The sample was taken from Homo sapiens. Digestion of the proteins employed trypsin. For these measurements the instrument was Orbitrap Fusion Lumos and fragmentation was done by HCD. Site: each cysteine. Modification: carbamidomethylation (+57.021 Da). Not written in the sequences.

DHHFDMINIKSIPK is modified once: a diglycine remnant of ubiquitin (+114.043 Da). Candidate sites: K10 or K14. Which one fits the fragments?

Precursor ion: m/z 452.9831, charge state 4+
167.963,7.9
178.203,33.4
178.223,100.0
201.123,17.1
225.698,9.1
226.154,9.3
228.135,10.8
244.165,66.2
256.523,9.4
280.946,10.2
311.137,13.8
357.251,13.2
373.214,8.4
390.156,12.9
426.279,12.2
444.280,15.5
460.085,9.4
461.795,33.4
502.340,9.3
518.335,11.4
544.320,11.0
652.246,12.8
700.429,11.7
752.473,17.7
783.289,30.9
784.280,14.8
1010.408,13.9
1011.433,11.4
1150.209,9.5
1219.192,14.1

Ion(s) y2 at 244.165, y3 at 357.251 and y4 at 444.280: match for K10, no match for K14. The modification is assigned to K10: DHHFDMINIK(+114.04)SIPK.

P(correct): 99%
Marked peaks: y2 244.165; y3 357.251; y4 444.280; b3 390.156; b5 652.246; b6 783.289; b8 1010.408; y2-H2O 226.154; y4-H2O 426.279